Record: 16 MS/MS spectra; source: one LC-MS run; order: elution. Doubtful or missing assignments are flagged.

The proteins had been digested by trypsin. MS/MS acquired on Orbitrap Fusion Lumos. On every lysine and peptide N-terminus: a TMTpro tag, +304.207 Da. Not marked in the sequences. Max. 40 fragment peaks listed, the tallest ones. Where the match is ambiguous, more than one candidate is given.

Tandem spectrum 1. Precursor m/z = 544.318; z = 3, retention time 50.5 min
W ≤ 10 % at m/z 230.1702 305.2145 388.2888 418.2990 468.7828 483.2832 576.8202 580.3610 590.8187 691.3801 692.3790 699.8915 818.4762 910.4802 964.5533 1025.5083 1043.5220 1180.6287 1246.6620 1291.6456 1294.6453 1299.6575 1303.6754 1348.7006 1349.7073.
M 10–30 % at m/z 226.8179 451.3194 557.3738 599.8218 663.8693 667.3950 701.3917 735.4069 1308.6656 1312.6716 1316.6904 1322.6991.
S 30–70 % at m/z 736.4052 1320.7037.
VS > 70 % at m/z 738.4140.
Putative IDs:
* IRFNESEK (90%)
Matched intensity: 15%
Fragment matches: intact tag 305.21; b1 418.30; y1 451.32; b2-NH3 557.37; y2 580.36; b7++ 590.82; y3 667.40; y5 910.48; b5 964.55; b7 1180.63

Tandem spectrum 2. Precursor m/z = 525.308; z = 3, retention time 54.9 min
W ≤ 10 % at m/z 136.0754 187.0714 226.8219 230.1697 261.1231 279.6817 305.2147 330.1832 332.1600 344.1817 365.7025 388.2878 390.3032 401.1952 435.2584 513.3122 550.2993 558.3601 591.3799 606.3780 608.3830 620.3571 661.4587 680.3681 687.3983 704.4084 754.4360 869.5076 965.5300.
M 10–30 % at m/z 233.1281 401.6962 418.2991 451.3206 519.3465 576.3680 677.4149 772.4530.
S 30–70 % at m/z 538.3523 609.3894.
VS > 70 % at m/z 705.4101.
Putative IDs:
* LTGEPYASK (99%)
Matched intensity: 84%
Fragment matches: Imm-Y 136.08; internal GE 187.07; internal PY-CO 233.13; internal PY 261.12; intact tag 305.21; internal PYA 332.16; a1 390.30; b1 418.30; y5++ 435.26; y1 451.32; b2 519.35; y2 538.35; b3-H2O 558.36; b3 576.37; y3-H2O 591.38; y3 609.39; a4 677.41; b4-H2O 687.40; b4 705.41; y4-H2O 754.44; y4 772.45; y5 869.51; b6 965.53

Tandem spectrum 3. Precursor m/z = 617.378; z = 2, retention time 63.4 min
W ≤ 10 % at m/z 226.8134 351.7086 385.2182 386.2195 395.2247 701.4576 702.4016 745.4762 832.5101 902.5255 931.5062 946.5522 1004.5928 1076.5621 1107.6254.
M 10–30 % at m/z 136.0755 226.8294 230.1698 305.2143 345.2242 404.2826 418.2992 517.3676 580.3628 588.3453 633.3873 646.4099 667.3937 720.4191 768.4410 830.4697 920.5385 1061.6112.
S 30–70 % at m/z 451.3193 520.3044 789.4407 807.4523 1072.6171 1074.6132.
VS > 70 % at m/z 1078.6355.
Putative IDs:
* VLEVSNLR (90%)
Matched intensity: 16%
Fragment matches: intact tag 305.21; y3-NH3 385.22; b1 404.28; b2 517.37; y5 588.35; b3 646.41; b4 745.48; y7 830.47; b5 832.51; b6 946.55
Probably mixed in: TNLSSLYTSEK, charge 3, m/z 617.68; its peaks: y1 451.32; b2 520.30; y2 580.36; b3 633.39; y3 667.39; b4 720.42; y4 768.44; b5 807.45; b6 920.54; y5 931.51

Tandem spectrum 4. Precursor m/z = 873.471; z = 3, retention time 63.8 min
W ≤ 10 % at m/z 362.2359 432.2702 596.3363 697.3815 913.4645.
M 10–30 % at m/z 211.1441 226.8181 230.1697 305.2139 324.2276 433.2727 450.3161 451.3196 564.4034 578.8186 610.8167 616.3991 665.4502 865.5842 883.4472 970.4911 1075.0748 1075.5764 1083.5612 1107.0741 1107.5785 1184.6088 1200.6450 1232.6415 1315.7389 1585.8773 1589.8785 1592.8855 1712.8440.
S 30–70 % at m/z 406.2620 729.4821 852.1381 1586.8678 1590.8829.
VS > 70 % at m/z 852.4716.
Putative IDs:
* TPLIISGPAEDSSEM(+15.99)YKR (60%)
Fragment matches: intact tag 305.21; b1 406.26; y7-CH4SO++ 578.82; y7++ 610.82; b3 616.40; b4 729.48; p-CH4SO+++ 852.14; p-CH4SO+++ M+1 852.47; y17-CH4SO++ 1075.07; y17-CH4SO++ M+1 1075.58; y17++ 1107.07; y17++ M+1 1107.58; y13-CH4SO 1712.84

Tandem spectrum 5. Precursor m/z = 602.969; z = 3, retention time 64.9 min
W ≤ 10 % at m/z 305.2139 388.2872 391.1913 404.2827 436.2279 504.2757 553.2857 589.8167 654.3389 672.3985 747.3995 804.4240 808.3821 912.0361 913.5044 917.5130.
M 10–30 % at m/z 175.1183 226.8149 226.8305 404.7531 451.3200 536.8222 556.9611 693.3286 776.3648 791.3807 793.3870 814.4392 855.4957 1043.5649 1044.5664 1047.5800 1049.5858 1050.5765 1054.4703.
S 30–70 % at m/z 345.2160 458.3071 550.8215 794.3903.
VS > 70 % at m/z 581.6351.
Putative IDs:
* RLDFMM(+15.99)QEFNR (60%)
* RLDFM(+15.99)MQEFNR (30%)
Localization is not certain.
Fragment matches, taking the likeliest candidate: y1 175.12; intact tag 305.21; b3++ 345.22; y3 436.23; p-CH4SO+++ 581.64; b3-NH3 672.40; y5 693.33; y6-CH4SO 776.36; b10-NH3++ 808.38; b6-CH4SO 1050.58; y8-CH4SO 1054.47
Probably mixed in: VMPDGIIR, charge 2, m/z 602.86; its peaks: y4 458.31; b4 747.40; b5 804.42; b6 917.51

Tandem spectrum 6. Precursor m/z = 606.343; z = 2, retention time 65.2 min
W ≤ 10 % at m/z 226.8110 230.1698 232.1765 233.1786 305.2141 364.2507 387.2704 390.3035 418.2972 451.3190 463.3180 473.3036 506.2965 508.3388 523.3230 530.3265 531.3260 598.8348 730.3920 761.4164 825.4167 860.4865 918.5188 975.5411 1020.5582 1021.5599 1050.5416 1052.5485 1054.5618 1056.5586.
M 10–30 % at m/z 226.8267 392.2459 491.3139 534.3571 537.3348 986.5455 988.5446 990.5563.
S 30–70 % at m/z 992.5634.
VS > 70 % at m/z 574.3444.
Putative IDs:
* IMM(+15.99)EVIR (55%)
* IM(+15.99)MEVIR (35%)
Localization is not certain.
Fragment matches, taking the likeliest candidate: intact tag 305.21; y3 387.27; a1 390.30; b1 418.30; b2-H2O 531.33; p-CH4SO++ 574.34; y6-CH4SO 730.39; b4-CH4SO 761.42; b4 825.42; b5-CH4SO 860.49

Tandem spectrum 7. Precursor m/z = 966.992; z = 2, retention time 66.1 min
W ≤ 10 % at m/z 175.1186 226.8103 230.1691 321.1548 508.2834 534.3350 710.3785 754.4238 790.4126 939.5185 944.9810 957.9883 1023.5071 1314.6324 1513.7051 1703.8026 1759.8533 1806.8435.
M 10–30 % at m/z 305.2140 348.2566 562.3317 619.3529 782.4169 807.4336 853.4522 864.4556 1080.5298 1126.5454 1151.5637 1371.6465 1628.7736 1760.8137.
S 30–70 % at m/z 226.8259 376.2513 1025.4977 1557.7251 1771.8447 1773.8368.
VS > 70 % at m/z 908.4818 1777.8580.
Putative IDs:
* AWGYAGDTPTTGIYR (99%)
Matched intensity: 61%
Fragment matches: y1 175.12; intact tag 305.21; y2-NH3 321.15; a1 348.26; b1 376.25; y4 508.28; a2 534.34; b2 562.33; b3 619.35; y6 710.38; a4 754.42; b4 782.42; y7-NH3 790.41; y7 807.43; b5 853.45; y8 908.48; p-H2O++ 957.99; y9 1023.51; b7 1025.50; y10 1080.53; b8 1126.55; y11 1151.56; y12 1314.63; y13 1371.65; y14 1557.73

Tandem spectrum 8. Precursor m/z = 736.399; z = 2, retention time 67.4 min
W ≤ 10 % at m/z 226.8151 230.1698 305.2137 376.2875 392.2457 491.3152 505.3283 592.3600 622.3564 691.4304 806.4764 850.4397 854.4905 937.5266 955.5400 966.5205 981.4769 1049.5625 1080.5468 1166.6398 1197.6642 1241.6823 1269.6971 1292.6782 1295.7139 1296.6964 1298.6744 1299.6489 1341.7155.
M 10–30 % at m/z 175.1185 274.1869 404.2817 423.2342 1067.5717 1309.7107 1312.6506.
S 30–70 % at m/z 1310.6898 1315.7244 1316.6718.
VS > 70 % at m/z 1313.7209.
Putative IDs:
* SVMLAAGDTFR (90%)
Matched intensity: 15%
Fragment matches: y1 175.12; intact tag 305.21; b1 392.25; y3 423.23; b2 491.32; b3 622.36; b5 806.48; y8 850.44; y9 981.48; b8 1049.56; y10 1080.55
Probably mixed in: VTSVYTLEVR, charge 2, m/z 735.93; its peaks: y2 274.19; b2 505.33; b3 592.36; b4 691.43; b5 854.49; b6 955.54; y8 966.52; y9 1067.57; b8 1197.66

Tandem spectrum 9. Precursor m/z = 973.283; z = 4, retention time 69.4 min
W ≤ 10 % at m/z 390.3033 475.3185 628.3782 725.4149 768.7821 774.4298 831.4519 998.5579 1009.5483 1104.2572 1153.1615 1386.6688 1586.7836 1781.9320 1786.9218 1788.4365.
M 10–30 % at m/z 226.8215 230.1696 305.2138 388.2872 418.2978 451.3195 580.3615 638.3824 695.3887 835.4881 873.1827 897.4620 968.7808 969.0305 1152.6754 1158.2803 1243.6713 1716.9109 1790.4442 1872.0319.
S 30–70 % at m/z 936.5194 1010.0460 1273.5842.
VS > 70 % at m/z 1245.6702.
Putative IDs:
* IGYSGDSSSDISLKPLNYEQKDEK (99%)
Matched intensity: 66%
Fragment matches: intact tag 305.21; a1 390.30; b1 418.30; y1 451.32; b2 475.32; y2 580.36; y5++ 628.38; b3 638.38; y3 695.39; b4 725.41; y11+++ 768.78; y7++ 774.43; y8++ 831.45; y13+++ 835.49; y14+++ 873.18; b6 897.46; y10++ 936.52; p-H2O++++ 968.78; p-NH3++++ 969.03; y18+++ 998.56; b14++ 1010.05; b22+++ 1104.26; y11++ 1152.68; y23+++ 1158.28; b10 1273.58; b11 1386.67; b13 1586.78; y10 1872.03

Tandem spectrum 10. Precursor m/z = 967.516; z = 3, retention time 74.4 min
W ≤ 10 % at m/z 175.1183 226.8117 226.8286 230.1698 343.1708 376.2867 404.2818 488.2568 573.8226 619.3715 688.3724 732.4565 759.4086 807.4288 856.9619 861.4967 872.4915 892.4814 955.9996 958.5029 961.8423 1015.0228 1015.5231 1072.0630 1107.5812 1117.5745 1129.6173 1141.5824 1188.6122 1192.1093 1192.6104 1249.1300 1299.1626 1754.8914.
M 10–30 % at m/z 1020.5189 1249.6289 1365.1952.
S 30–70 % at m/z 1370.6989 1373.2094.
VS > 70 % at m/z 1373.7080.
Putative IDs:
* VNTIEERPGGAANVAMNIASLGANAR (99%)
Matched intensity: 42%
Fragment matches: y1 175.12; y3-NH3 343.17; a1 376.29; b1 404.28; y5 488.26; b7++ 573.82; b3 619.37; y7 688.37; b4 732.46; y8 759.41; b13++ 807.43; b14++ 856.96; b5 861.50; y9 872.49; b15++ 892.48; y20++ 956.00; p-NH3+++ 961.84; b17++ 1015.02; b17++ M+1 1015.52; y21++ 1020.52; y11 1117.57; b7-NH3 1129.62; y23++ 1141.58; y12 1188.61; y24++ 1192.11; y24++ M+1 1192.61; y25++ 1249.13; y25++ M+1 1249.63; y19 1754.89

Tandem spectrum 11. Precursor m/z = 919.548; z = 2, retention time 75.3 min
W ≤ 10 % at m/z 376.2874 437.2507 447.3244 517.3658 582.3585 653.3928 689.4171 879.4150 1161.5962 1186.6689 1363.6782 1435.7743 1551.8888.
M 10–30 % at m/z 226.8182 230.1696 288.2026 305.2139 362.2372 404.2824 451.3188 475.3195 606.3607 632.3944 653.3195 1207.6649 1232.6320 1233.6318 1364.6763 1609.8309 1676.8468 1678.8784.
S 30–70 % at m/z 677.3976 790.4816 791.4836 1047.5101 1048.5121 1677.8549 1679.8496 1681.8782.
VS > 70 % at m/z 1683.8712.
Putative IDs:
* ILKDLDEDIR (60%)
Fragment matches: y2 288.20; intact tag 305.21

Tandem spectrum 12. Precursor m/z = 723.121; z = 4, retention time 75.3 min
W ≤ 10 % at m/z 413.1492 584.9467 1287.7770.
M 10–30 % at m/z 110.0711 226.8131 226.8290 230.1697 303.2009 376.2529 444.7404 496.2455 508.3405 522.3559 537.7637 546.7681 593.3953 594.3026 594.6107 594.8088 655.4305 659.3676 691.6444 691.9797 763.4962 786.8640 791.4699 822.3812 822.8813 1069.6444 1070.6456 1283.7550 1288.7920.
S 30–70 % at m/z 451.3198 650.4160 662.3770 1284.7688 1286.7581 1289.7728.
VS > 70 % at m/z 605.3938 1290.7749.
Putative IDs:
* M(+15.99)GVDPWHNWEAHYEVLPGK (90%)
Matched intensity: 30%
Fragment matches: Imm-H 110.07; y3++ 303.20; y1 451.32; y2 508.34; y3 605.39; b4-CH4SO 659.37; b14+++ 691.64; b14+++ M+1 691.98; b10++ 786.86; b11++ 822.38; b11++ M+1 822.88

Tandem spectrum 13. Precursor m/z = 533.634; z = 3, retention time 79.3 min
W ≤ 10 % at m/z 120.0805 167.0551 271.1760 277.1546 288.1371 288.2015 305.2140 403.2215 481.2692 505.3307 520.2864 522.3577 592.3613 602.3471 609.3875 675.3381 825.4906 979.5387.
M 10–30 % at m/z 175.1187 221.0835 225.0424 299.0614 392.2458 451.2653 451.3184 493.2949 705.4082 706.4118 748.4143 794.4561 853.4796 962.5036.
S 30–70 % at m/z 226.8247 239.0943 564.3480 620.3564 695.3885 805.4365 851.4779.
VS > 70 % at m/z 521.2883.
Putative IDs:
* SEVQGVMLYLR (99%)
Matched intensity: 65%
Fragment matches: y1 175.12; y2-NH3 271.18; internal LY 277.15; internal GVM 288.14; y2 288.20; intact tag 305.21; b1 392.25; y10+++ 403.22; y3 451.27; a2 493.29; b2 521.29; y4 564.35; a3 592.36; b3-H2O 602.35; b3 620.36; y5 695.39; b4 748.41; y6 794.46; b5 805.44; y7 851.48; y8-NH3 962.50; y8 979.54

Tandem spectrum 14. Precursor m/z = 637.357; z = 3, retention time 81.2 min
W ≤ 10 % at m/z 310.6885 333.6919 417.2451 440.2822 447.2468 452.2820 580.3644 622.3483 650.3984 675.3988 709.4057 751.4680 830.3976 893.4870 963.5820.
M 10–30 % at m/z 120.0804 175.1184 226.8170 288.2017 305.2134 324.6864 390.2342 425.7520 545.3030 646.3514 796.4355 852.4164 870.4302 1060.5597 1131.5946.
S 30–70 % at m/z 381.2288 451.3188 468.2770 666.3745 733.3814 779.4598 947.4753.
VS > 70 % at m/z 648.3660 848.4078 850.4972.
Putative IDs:
* YPTLALVDSTQELR (99%)
Matched intensity: 71%
Fragment matches: y1 175.12; y2 288.20; intact tag 305.21; y3 417.25; a1 440.28; b1 468.28; y4 545.30; y5 646.35; b3-H2O 648.37; b3 666.37; y6 733.38; a4 751.47; b4 779.46; y7-H2O 830.40; y7 848.41; b5 850.50; y8 947.48; b6 963.58; y9 1060.56; y10 1131.59

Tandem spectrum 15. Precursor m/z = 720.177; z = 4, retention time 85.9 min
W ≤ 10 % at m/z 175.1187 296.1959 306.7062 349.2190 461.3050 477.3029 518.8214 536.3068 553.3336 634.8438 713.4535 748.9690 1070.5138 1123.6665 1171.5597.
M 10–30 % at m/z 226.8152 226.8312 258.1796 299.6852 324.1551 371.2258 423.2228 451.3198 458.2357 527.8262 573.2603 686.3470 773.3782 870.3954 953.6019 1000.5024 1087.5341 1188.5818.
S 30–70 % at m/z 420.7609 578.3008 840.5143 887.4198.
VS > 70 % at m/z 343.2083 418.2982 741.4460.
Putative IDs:
* GVHVVEDDLLAALDSGKVK (90%)
Matched intensity: 13%
Fragment matches: b3++ 299.69; b4++ 349.22; y1 451.32; b2 461.31; b8++ 578.30; b9++ 634.84; y8++ 713.45; y9++ 748.97

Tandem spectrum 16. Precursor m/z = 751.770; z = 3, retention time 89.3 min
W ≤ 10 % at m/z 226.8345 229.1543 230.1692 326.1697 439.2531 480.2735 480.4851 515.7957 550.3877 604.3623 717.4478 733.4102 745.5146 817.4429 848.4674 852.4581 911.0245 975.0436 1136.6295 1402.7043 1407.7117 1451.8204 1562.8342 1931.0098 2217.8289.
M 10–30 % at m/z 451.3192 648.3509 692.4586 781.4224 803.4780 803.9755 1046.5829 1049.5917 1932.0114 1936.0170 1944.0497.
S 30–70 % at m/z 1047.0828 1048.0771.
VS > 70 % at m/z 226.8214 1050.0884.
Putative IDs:
* EVDSIIRDLTDAAVK (90%)
Matched intensity: 22%
Fragment matches: y1 451.32; y2 550.39; b3 648.35; y4 692.46; b11++ 781.42; y12++ 803.48; y12++ M+1 803.98; b5 848.47; b13++ 852.46